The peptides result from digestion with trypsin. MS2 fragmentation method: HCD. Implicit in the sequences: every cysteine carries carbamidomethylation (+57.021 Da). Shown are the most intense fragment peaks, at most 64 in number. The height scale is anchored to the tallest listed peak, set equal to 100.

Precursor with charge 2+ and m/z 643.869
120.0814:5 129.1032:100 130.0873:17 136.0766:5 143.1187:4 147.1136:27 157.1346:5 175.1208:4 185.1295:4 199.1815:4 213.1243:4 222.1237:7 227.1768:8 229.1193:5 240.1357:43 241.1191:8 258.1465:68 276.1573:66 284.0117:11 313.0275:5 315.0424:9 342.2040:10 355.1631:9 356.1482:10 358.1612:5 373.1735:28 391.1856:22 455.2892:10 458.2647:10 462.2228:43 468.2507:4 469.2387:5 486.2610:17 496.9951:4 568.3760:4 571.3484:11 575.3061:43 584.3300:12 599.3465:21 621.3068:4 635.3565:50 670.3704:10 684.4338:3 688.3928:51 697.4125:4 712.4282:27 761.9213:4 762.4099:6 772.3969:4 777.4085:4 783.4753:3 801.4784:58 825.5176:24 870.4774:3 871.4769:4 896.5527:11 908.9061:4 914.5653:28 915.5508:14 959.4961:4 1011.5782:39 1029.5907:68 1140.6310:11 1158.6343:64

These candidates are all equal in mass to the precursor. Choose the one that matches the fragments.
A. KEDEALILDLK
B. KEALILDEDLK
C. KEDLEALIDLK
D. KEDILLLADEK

D, sequence KEDILLLADEK. A count of matched b and y ions gives 7 for A, 6 for B, 9 for C and 19 for D.

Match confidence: 99%
Labelled peaks:
129.1032 → y1-H2O+
130.0873 → y1-NH3+
147.1136 → y1+
157.1346 → int LA-CO
185.1295 → int LA
199.1815 → int IL-CO
227.1768 → int IL
229.1193 → int DI
240.1357 → b2-H2O+
241.1191 → b2-NH3+
258.1465 → b2+
276.1573 → y2+
342.2040 → int DIL
355.1631 → b3-H2O+
356.1482 → b3-NH3+
358.1612 → int EDI
373.1735 → b3+
391.1856 → y3+
455.2892 → int DILL
458.2647 → a4+
462.2228 → y4+
468.2507 → b4-H2O+
469.2387 → b4-NH3+
486.2610 → b4+
571.3484 → a5+
575.3061 → y5+
599.3465 → b5+
635.3565 → parent-NH3++
684.4338 → a6+
688.3928 → y6+
712.4282 → b6+
783.4753 → y7-H2O+
801.4784 → y7+
825.5176 → b7+
896.5527 → b8+
914.5653 → y8+
1011.5782 → b9+
1029.5907 → y9+
1140.6310 → b10+
1158.6343 → y10+